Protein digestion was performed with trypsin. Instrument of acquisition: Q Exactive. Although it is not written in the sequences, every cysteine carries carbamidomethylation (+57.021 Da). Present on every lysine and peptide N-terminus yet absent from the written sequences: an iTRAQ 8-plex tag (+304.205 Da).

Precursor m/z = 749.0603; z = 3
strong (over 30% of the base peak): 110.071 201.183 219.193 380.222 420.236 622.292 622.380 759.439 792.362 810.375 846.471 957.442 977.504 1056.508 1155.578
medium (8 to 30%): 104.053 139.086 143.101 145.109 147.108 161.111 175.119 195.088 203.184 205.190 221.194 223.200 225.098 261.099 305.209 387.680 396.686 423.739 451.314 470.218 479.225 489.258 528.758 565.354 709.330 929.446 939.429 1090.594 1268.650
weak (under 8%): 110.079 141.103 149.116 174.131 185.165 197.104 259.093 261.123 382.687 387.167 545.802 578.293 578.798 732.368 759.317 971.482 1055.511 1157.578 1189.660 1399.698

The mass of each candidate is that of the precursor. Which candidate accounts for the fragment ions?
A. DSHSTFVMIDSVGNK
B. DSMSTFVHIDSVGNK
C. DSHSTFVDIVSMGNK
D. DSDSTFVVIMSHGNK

D, DSDSTFVVIMSHGNK.

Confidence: 99%
Peak labels: Imm-M = 104.05 | Imm-H = 110.07 | internal HG = 195.09 | internal SH-28 = 197.10 | internal SH = 225.10 | cleaved tag = 305.21 | y4(2+) = 380.22 | b1 = 420.24 | y5(2+) = 423.74 | y1 = 451.31 | y6(2+) = 489.26 | y7(2+) = 545.80 | y2 = 565.35 | b3 = 622.29 | y3 = 622.38 | b4 = 709.33 | y4 = 759.44 | b5-18 = 792.36 | b5 = 810.38 | y5 = 846.47 | a6 = 929.45 | b6-18 = 939.43 | b6 = 957.44 | y6 = 977.50 | b7 = 1056.51 | y7 = 1090.59 | b8 = 1155.58 | y8 = 1189.66 | b9 = 1268.65 | b10 = 1399.70